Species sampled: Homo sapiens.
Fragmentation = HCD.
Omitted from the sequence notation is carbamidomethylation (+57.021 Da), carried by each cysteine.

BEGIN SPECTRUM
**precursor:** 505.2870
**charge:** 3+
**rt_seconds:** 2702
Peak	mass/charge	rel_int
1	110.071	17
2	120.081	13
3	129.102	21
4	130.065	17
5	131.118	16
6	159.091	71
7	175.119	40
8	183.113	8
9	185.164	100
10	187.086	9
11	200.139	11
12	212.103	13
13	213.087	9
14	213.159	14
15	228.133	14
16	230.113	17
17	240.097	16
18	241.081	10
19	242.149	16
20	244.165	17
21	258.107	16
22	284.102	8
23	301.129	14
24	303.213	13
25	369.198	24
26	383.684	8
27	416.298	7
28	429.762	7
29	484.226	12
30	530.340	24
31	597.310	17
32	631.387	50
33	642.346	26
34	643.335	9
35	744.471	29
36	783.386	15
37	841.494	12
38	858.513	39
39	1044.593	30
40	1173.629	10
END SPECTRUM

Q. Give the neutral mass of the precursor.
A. In daltons, 1512.839, from (m/z − 1.00728) × 3.

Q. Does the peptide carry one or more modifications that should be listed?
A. No, there is none to report.

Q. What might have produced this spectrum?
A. {"VIQEWNLTNIKR": "99%"}

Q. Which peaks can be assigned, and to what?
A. W immonium 159.091, y1 175.119, a2 185.164, y3-NH3^2+ 200.139, b2 213.159, int NL 228.133, int QE-CO 230.113, int QE-H2O 240.097, int IQ 242.149, int QE 258.107, int WN 301.129, y2 303.213, y3 416.298, y7^2+ 429.762, y4 530.340, y5 631.387, y10-H2O^2+ 642.346, y6 744.471, y7-NH3 841.494, y7 858.513, y8 1044.593, y9 1173.629

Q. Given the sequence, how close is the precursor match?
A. m/z calculated: 505.2877. Resulting error: -1.4 ppm.

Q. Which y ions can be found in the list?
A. y1, y2, y3, y4, y5, y6, y7, y8 and y9.